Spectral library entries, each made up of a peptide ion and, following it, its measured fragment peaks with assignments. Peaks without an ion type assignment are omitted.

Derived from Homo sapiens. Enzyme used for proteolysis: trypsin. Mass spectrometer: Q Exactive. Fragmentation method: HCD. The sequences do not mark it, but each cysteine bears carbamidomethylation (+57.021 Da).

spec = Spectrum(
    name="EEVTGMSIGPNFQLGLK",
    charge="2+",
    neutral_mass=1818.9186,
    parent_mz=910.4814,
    moz=np.array([129.104,147.115,201.126,212.108,231.102,241.086,259.097,317.219,340.158,358.168,430.310,441.209,498.225,916.543,973.560,1086.628,1173.684,1361.716,1462.758]),
    int=np.array([0.172,0.123,0.089,0.104,0.101,0.104,0.395,0.090,0.102,0.122,0.106,0.168,0.126,0.359,1.000,0.241,0.424,0.262,0.229]),
    ion=["y1-H2O+","y1+","int VT","int PN","a2+","b2-H2O+","b2+","y3+","b3-H2O+","b3+","y4+","b4-H2O+","b5-H2O+","y8+","y9+","y10+","y11+","y13+","y14+"]
)
Confidence in the match: 0.99

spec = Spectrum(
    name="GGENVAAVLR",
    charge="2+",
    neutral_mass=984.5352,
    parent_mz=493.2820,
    moz=np.array([72.082,84.046,86.097,87.056,102.056,115.051,175.121,244.095,288.210,341.115,358.144,387.279,457.212,458.318,529.352,628.414,742.467]),
    int=np.array([1.000,0.074,0.734,0.120,0.202,0.170,0.135,0.129,0.072,0.068,0.081,0.079,0.073,0.257,0.855,0.139,0.134]),
    ion=["imm V","imm E-H2O","imm L/I","a2+","imm E","b2+","y1+","b3+","y2+","b4-NH3+","b4+","y3+","b5+","y4+","y5+","y6+","y7+"]
)
Confidence in the match: 0.99